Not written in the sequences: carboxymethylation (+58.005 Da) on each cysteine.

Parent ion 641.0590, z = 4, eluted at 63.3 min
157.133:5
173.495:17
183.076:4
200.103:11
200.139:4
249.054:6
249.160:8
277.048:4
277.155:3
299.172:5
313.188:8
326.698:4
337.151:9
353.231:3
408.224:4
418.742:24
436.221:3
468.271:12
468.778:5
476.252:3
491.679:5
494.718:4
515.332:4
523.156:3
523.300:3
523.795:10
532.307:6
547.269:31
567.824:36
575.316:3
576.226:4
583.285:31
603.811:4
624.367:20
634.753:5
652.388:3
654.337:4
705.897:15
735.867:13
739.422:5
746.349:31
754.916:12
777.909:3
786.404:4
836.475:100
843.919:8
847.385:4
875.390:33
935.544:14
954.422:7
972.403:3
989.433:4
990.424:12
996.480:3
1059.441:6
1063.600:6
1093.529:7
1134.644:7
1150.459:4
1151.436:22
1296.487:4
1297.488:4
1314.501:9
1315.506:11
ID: RPVDDYEN[Deamidated]CYLAQVPSHAVVAR (near certain, 99%)
Modifications: deamidation on N8; Explained intensity: 74%; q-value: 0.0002
Fragment annotation: y_5 (515.332); y_6 (652.388); y_6^2 (326.698); y_7 (739.422); y_8 (836.475); y_8^2 (418.742); y_9 (935.544); y_9^2 (468.271); y_10 (1063.600); y_10^2 (532.307); y_11 (1134.644); y_11^2 (567.824); y_12^2 (624.367); y_13^2 (705.897); y_14^2 (786.404); y_15^2 (843.919); b_3 (353.231); b_5 (583.285); b_6 (746.349); b_7 (875.390); b_8 (990.424); b_9 (1151.436); b_9^2 (576.226); b_10 (1314.501); y_10-18^2 (523.300); y_10-17^2 (523.795); b_8-18 (972.403); b_10-18 (1296.487); int. AQ (200.103); int. N[Deamidated]C-28 (249.054); int. YL-28 (249.160); int. N[Deamidated]C (277.048); int. YL (277.155); int. AQV (299.172); int. LAQ (313.188); int. YLAQ (476.252); b_10-18+i (1297.488); b_10+i (1315.506)

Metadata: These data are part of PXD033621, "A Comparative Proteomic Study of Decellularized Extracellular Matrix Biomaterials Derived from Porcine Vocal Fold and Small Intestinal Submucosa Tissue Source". The sample analysed here came from Sus scrofa. Proteins were subjected to digestion with trypsin. The mass spectrometer was Orbitrap Fusion.